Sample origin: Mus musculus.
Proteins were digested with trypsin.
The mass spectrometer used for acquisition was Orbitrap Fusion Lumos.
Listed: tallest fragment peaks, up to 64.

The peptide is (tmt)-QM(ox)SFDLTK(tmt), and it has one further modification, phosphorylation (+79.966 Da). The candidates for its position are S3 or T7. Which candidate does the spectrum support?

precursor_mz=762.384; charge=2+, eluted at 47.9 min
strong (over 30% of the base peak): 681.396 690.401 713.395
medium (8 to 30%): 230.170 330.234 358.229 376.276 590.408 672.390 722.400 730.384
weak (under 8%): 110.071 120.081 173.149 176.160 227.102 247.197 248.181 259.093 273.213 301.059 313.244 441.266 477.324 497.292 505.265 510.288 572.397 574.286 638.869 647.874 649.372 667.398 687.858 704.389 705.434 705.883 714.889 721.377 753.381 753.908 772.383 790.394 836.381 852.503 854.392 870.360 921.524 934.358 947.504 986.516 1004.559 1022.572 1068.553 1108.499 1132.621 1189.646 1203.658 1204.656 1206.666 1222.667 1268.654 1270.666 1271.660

ion(s): y(2) at 477.324, y(3) at 590.408 and y(5) at 852.503 | fits: S3 | does not fit: T7. The modification sits at S3, so the peptide is (tmt)-QM(ox)S(ph)FDLTK(tmt).

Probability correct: 99%
Peak identities: {"imm. F": 120.08, "whole tag": 230.17, "a(1)": 330.23, "b(1)": 358.23, "y(1)": 376.28, "b(2)-CH4SO": 441.27, "y(2)": 477.32, "b(2)": 505.27, "y(3)-H2O": 572.40, "b(3)-H3PO4": 574.29, "y(3)": 590.41, "y(4)": 705.43, "precursor-H3PO4²⁺": 713.40, "precursor-CH4SO²⁺": 730.38, "precursor-H2O²⁺": 753.38, "b(5)-H3PO4": 836.38, "y(5)": 852.50, "b(5)-CH4SO": 870.36, "y(6)-H3PO4": 921.52, "b(5)": 934.36, "y(7)-H3PO4": 1068.55}